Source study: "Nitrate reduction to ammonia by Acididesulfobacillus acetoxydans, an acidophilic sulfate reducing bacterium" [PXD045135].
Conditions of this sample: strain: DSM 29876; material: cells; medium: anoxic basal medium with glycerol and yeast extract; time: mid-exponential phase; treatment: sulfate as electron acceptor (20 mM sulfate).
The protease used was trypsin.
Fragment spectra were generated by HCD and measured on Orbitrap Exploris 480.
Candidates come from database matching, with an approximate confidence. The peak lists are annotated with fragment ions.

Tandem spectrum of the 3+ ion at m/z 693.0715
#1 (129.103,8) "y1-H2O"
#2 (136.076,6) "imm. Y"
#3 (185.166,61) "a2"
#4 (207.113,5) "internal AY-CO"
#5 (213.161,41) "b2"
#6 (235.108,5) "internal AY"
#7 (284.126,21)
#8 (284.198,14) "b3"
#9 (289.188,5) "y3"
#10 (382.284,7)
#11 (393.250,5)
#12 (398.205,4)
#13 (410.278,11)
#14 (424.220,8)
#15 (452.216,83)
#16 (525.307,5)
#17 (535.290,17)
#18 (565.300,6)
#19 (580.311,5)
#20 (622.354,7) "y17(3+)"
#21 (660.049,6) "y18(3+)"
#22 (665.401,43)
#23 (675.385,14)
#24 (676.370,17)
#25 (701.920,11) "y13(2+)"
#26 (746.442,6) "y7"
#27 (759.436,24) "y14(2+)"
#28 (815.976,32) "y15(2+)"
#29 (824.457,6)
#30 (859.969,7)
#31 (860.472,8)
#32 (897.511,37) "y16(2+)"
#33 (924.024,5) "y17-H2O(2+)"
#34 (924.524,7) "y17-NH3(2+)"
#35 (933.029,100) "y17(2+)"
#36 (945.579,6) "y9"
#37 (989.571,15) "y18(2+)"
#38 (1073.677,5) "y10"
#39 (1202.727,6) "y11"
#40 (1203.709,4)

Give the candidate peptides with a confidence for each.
{"VLAYLDTVEKAKSKEIAAK": "99%"}